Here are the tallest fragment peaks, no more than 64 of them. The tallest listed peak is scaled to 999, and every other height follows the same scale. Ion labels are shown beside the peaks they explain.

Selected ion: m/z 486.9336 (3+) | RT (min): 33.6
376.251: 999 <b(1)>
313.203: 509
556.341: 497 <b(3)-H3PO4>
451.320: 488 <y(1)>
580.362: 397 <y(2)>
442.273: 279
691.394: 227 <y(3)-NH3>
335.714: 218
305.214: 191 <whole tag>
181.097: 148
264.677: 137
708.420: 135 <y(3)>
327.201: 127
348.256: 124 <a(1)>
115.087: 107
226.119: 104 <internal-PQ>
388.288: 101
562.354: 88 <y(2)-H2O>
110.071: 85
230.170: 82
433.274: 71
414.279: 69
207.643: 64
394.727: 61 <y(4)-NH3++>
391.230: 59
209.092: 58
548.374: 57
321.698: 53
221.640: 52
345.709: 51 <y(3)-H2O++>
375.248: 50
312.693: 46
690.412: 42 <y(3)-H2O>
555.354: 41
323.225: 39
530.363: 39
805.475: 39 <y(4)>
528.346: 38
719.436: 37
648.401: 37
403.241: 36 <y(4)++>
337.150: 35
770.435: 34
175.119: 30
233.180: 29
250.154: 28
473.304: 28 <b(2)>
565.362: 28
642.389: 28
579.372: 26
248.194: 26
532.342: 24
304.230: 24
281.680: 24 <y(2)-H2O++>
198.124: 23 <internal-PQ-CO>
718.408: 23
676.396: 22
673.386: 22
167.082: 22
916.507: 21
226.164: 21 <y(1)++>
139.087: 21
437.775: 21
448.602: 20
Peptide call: [+304.2071]-APT[+79.9663]PQEK[+304.2071] (99%)
Modified residues: a TMTpro tag on the N-terminus, phosphorylation on T3 and a TMTpro tag on K7; Formula: C49[13C]14H106N11[15N]4O21P; Calculated mass: 1457.7776 Da; Precursor mass error: +0.9 ppm; Bond coverage: 6 of 6; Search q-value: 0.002; Protein: General transcription factor IIF subunit 1 (GTF2F1, P35269); Residues: 329-335; Organism: Homo sapiens; Order not fixed by the main ion series: none

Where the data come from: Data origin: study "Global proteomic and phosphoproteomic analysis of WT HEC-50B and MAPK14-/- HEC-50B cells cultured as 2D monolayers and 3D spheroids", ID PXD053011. The origin of the sample is Homo sapiens. Conditions of this sample: strain: HEC-50B; material: cells; time: 12 days culture; extract: phosphopeptides (Fe-NTA enrichment); mixed conditions: wild type and MAPK14 knockout, 2D monolayer and 3D spheroid; fraction: 1. Cleavage enzyme: trypsin. MS instrument: Orbitrap Exploris 480 | fragmentation: HCD.